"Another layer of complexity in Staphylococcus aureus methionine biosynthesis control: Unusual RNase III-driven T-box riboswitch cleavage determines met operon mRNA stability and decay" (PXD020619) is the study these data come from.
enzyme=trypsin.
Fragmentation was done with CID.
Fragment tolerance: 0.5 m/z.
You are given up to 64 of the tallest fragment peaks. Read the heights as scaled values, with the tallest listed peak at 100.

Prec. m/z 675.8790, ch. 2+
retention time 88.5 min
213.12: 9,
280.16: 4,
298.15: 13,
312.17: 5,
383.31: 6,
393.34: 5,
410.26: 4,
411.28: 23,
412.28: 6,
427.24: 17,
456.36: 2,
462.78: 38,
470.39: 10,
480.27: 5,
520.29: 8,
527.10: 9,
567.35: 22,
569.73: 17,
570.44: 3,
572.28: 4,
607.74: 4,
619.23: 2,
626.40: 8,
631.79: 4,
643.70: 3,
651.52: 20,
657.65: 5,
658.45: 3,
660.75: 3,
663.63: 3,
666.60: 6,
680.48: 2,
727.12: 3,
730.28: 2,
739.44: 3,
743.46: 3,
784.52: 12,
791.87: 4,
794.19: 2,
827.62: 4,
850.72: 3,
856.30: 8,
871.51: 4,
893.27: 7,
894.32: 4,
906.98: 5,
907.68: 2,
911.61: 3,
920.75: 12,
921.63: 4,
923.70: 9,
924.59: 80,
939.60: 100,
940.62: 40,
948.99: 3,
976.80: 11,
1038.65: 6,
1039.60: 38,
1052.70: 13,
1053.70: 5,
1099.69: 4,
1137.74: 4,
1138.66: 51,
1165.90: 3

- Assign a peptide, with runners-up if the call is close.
  VIVDPFISNNPK(+8) - 0.99

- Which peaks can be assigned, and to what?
  213.12 = b2, 312.17 = b3, 427.24 = b4, 462.78 = y8 2+, 480.27 = y4, 520.29 = y9 2+, 567.35 = y5, 569.73 = y10 2+, 626.40 = y11 2+, 680.48 = y6, 784.52 = b7, 827.62 = y7, 871.51 = b8, 924.59 = y8, 1039.60 = y9, 1099.69 = b10, 1138.66 = y10

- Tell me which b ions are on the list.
  b2, b3, b4, b7, b8 and b10.